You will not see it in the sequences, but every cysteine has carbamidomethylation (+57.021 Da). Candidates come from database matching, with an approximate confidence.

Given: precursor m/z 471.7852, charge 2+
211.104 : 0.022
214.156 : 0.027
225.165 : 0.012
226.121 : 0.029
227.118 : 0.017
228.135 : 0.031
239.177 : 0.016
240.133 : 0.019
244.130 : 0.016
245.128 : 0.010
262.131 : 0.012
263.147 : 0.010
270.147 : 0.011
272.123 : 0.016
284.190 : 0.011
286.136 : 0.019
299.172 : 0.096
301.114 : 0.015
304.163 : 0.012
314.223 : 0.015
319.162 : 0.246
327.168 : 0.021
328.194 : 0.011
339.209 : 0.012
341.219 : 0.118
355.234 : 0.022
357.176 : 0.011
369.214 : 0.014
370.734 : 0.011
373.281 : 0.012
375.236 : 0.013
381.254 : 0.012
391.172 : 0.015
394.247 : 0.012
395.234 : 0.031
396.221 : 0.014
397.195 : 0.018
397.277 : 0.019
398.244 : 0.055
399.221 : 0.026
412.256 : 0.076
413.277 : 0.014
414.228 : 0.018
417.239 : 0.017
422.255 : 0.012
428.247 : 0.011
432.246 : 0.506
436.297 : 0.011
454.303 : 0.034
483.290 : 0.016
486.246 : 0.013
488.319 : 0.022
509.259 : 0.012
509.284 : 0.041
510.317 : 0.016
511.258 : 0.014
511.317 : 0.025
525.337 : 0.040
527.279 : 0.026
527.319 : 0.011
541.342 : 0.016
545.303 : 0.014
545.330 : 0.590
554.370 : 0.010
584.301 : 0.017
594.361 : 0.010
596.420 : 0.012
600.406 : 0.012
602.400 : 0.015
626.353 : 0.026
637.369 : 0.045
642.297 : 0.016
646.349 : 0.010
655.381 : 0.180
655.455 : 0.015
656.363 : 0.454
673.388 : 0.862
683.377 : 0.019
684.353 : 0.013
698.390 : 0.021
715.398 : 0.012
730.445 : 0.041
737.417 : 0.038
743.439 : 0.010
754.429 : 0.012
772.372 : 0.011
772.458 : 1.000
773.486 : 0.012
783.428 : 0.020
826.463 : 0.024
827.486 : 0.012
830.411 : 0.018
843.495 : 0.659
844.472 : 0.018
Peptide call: VAVQLLGDK - 99%
Modifications: none
Elemental formula: C42H75N11O13
Error: +1.3 ppm
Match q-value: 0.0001
Protein match: Hypothetical sugar ABC transporter periplasmic sugar-binding protein (BruAb2_0915, Q576Y3)
Location: 285-293
Species: Brucella abortus
Measured neutral mass: 941.556 Da
Matched peaks: 772.458 [y7]; 673.388 [y6]; 843.495 [y8]; 545.330 [y5]; 432.246 [y4]; 656.363 [y6-NH3]; 319.162 [y3]; 655.381 [y6-H2O]; 341.219 [internal VQL]; 299.172 [internal AVQ]; 412.256 [internal AVQL]; 398.244 [b4]; 454.303 [internal VQLL]; 228.135 [internal VQ]; 826.463 [y8-NH3]; 355.234 [internal QLL]; 244.130 [y2-H2O]; 422.255 [y8^2]; 328.194 [y6-H2O^2]; 527.319 [y5-H2O]

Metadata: Species of origin: Brucella abortus. Sample conditions: material: cell lysate; extract: Strep-tag affinity pull-down of MpcA (MagStrep XT beads). The protein sample was treated with trypsin for digestion. The instrument was timsTOF Pro.